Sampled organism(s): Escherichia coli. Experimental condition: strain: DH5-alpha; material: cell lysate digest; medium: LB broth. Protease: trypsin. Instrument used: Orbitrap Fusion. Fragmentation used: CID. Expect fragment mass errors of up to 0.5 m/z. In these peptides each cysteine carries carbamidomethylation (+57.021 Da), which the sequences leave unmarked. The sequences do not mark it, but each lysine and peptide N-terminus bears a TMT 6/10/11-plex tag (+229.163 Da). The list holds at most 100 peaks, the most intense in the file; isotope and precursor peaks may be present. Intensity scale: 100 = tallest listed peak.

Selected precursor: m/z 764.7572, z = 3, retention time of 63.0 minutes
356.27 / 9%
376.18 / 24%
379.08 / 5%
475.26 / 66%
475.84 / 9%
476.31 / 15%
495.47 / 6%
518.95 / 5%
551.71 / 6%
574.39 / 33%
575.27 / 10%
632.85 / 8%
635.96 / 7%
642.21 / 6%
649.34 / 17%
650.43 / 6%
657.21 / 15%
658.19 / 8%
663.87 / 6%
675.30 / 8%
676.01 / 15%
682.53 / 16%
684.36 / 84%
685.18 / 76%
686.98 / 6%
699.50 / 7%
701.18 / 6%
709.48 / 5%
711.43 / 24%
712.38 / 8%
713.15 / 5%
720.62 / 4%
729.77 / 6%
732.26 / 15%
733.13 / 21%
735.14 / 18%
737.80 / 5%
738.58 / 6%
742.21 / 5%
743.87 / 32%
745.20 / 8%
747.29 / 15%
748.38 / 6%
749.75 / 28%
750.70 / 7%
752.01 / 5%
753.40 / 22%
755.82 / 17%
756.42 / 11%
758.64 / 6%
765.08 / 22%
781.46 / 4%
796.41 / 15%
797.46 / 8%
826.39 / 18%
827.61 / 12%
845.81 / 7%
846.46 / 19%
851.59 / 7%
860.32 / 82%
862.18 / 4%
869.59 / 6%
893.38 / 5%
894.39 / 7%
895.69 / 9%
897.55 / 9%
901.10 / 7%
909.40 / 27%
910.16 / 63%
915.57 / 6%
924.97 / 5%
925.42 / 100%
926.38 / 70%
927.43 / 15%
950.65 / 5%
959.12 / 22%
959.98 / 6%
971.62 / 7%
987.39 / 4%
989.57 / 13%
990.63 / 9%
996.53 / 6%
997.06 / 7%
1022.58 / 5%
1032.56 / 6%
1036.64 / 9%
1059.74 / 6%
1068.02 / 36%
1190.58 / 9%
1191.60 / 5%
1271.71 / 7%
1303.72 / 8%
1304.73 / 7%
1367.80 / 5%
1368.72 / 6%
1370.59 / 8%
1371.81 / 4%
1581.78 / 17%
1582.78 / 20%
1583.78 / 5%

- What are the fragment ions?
  376.18,y(1)
475.26,y(2)
574.39,y(3)
711.43,y(4)
356.27,y(4)²⁺
826.39,y(5)
989.57,y(6)
635.96,y(9)²⁺
1367.80,y(10)
684.36,y(10)²⁺
996.53,y(15)²⁺
649.34,b(4)
796.41,b(5)
925.42,b(6)
1022.58,b(7)
1190.58,b(9)
1303.72,b(10)
1581.78,b(12)
860.32,b(13)²⁺
909.40,b(14)²⁺
959.12,b(15)²⁺
575.27,y(3) M+1
650.43,b(4) M+1
712.38,y(4) M+1
797.46,b(5) M+1
926.38,b(6) M+1
990.63,y(6) M+1
1191.60,b(9) M+1
1304.73,b(10) M+1
1582.78,b(12) M+1

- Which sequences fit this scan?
  AYGQFEPPALYDHVVK
Conf.: firm

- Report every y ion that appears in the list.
  y1, y2, y3, y4, y5, y6, y9, y10 and y15.

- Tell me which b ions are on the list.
  b4, b5, b6, b7, b9, b10, b12, b13, b14 and b15.

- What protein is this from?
  Ribonucleoside-diphosphate reductase 1 subunit alpha (nrdA, P00452), residues 93 to 108.